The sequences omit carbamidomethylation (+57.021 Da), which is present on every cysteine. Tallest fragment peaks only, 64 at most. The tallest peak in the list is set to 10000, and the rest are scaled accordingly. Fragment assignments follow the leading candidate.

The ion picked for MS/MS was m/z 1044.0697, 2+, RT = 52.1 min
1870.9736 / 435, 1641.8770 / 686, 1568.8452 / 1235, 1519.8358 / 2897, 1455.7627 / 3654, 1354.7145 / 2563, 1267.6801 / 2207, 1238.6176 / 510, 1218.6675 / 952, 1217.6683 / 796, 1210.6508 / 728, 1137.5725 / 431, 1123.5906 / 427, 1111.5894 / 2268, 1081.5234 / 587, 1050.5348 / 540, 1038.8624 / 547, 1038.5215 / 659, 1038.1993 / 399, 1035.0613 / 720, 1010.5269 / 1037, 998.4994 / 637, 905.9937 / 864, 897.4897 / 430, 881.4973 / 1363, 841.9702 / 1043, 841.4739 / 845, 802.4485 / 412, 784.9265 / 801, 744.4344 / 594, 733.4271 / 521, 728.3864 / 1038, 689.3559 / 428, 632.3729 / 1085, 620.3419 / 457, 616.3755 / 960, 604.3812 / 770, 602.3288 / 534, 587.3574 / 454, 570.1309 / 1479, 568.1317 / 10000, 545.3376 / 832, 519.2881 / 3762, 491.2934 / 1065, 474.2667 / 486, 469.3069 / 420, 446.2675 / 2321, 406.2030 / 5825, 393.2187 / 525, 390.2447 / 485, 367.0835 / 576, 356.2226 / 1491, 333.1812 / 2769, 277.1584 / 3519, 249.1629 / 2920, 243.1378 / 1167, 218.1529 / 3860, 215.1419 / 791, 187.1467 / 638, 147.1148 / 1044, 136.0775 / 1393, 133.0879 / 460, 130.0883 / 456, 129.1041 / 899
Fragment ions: y_1 (147.1148); y_2 (218.1529); y_3 (333.1812); y_4 (446.2675); y_5 (545.3376); y_6 (616.3755); y_7 (744.4344); y_8 (881.4973); y_10 (1111.5894); y_11 (1210.6508); y_12 (1267.6801); y_13 (1354.7145); y_14 (1455.7627); y_14 2+ (728.3864); y_15 (1568.8452); y_15 2+ (784.9265); y_16 2+ (841.4739); y_17 2+ (905.9937); b_2 (277.1584); b_3 (406.2030); b_4 (519.2881); b_5 (632.3729); b_6 (733.4271); b_15 (1641.8770); y_1-H2O (129.1041); y_1-NH3 (130.0883); b_7-H2O (802.4485); a_2 (249.1629); a_4 (491.2934); a_5 (604.3812); prec-H2O 2+ (1035.0613); internal LT-CO (187.1467); internal LT (215.1419); internal LE (243.1378); internal LEL (356.2226); internal LELL (469.3069); Imm-Y (136.0775); y_16 2+ isotope (841.9702)
Matches: {"YLELLTSGVTEHQAVIDAK": "confident, 99%"}
Elemental formula: C93H151N23O31 | Error: +14.5 ppm | Bonds covered: 16 of 18 | Organism: Carnobacterium divergens | Observed mass: 2086.125 Da | Residues whose order the peaks leave open: Y1-L2, T10-E11

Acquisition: The sample: material: bacterial cells; medium: meat simulation medium; time: exponential growth phase. Protease for the digest: trypsin. These are HCD spectra acquired on Q Exactive HF-X.